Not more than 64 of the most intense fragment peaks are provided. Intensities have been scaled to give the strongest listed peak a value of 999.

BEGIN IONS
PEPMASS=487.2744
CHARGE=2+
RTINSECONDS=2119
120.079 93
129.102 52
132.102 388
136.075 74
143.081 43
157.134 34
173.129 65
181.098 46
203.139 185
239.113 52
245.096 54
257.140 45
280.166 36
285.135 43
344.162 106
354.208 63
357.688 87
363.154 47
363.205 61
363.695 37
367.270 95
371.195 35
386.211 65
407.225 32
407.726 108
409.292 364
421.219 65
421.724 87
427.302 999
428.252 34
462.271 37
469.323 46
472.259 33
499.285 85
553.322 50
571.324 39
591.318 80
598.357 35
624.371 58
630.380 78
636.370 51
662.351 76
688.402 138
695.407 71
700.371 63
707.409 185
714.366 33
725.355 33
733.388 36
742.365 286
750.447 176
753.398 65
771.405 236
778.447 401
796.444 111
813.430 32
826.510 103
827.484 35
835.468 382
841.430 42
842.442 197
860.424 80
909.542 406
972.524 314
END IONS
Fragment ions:
- y1, 132.102
- y2, 203.139
- y6, 630.380
- y8, 826.510
- b2, 245.096
- b3, 344.162
- b4, 472.259
- b5, 571.324
- b6, 700.371
- b7, 771.405
- b7++, 386.211
- b8, 842.442
- b8++, 421.724
- b2-CH4SO, 181.098
- b3-CH4SO, 280.166
- b5-H2O, 553.322
- b6-CH4SO, 636.370
- b7-CH4SO, 707.409
- b7-H2O, 753.398
- b8-CH4SO, 778.447
- internal VEAA, 371.195
- internal KVEA, 428.252
- internal PVKVEA, 624.371
Proposed sequence: M[Oxidation]PVKVEAAL, 60% / M[Oxidation]PVKVEAAI, 40%
Measured neutral mass: 972.534 Da

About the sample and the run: The sample is from Homo sapiens. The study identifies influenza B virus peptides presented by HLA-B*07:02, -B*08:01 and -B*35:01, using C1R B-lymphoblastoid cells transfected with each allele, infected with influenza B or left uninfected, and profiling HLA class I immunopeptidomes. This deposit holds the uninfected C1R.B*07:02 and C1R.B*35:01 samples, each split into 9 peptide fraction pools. Experimental condition: strain: C1R.B*35:01; material: B-lymphoblastoid cells; genotype: transfected with HLA-B*35:01; treatment: uninfected; extract: HLA class I peptides immunopurified with W6/32 antibody; fraction: pool 7. No digest: the peptides were measured without adding a protease. Spectra from Q Exactive.